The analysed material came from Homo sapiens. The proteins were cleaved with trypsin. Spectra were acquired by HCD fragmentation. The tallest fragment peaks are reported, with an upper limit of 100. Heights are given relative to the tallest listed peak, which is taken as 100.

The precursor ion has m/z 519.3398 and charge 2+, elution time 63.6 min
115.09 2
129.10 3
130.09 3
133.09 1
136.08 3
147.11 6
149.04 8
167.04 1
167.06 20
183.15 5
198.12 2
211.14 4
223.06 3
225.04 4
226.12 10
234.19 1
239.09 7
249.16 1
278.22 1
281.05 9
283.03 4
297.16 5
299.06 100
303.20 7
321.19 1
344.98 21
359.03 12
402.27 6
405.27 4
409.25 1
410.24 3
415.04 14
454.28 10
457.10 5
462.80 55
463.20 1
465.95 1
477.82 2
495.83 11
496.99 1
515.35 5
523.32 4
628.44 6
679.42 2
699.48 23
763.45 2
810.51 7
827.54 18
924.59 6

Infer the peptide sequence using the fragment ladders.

The neutral mass of the precursor (m/z 519.3398, 2+) is 1036.665 Da.

The y series goes from the C-terminus, and its starting value is water plus a proton (19.018):
y1 147.11: +128.09 = K
y ion 303.20: +156.09 = a mass that would fit R, or G + V
y ion 402.27: +99.07 = V
y ion 515.35: +113.08 = L/I
y ion 628.44: +113.09 = L/I
y ion 699.48: +71.04 = A
y ion 827.54: +128.06 = Q
y ion 924.59: +97.05 = P
Beyond the last y ion, up to the whole peptide (MH+): 113.08 = L/I

For the b series, read from the N-terminus and start from a proton (1.007):
b2 211.14: +210.13 = a mass that would fit L/I + P
b4 410.24: +199.10 = a mass that would fit A + Q
b5 523.32: +113.08 = L/I

The steps fix LPQALLV{156.09}K, where a mass stands for residues that they leave open. Any L could be I.

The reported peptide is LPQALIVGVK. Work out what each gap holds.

The gap of 156.09 is GV, calculated 156.090.
Total: 1036.664 Da calculated, 1036.665 Da from the precursor.

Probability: 99%
Peak identities:
m/z 147.11: y1 +K
m/z 303.20: y3 +GV
m/z 402.27: y4 +V
m/z 515.35: y5 +I
m/z 628.44: y6 +L
m/z 699.48: y7 +A
m/z 827.54: y8 +Q
m/z 924.59: y9 +P
m/z 462.80: y9++
m/z 211.14: b2 +LP
m/z 410.24: b4 +QA
m/z 523.32: b5 +L
m/z 129.10: y1-H2O
m/z 130.09: y1-NH3
m/z 810.51: y8-NH3
m/z 454.28: y9-NH3++
m/z 321.19: b3-H2O
m/z 183.15: a2
m/z 297.16: int. PQA